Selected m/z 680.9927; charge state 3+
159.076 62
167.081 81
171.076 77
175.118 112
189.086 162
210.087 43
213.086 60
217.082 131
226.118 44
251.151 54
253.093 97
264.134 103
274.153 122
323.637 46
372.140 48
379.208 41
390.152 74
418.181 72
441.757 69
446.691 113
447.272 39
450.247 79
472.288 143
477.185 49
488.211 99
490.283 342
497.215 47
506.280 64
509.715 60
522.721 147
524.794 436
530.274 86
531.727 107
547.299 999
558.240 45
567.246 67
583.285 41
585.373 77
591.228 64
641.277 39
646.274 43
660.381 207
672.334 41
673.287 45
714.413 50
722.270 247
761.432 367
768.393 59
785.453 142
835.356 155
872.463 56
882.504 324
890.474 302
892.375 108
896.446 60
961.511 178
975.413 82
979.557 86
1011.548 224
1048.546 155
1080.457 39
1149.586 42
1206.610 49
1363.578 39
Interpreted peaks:
159.076	internal-GT
171.076	internal-TS-H2O
175.118	y1
189.086	internal-TS
226.118	internal-PAG
253.093	b2
274.153	y5²⁺
372.140	b3-H2O
379.208	y3
390.152	b3
418.181	b8²⁺
446.691	b9²⁺
450.247	y4
477.185	b4
488.211	b10-H2O²⁺
497.215	b10²⁺
530.274	y5-NH3
531.727	b11-H2O²⁺
547.299	y5
567.246	b12-H2O²⁺
591.228	b6
660.381	y6
722.270	b7
761.432	y7
835.356	b8
872.463	y8-H2O
890.474	y8
892.375	b9
961.511	y9
975.413	b10-H2O
1048.546	y10
1080.457	b11
1149.586	y11
1206.610	y12
1363.578	b14-H2O
Peptide candidates:
1) DHHSGGMLGTSAETLPAGFR [confident]
Mods: none
Formula: C86H133N27O29S
Monoisotopic mass: 2039.9483 Da
Precursor error: +3.9 ppm
Matched intensity: 60%
Bond coverage: 16 of 19
Protein match: Liprin-alpha 4 (Ppfia4, B8QI36)
Position in protein: 1129-1148
Stretches of unproven order: D1-H2, G18-F19

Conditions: Material from Mus musculus was analysed. Protease for the digest: trypsin. The mass spectrometer used was Orbitrap Fusion Lumos, with HCD as the fragmentation method.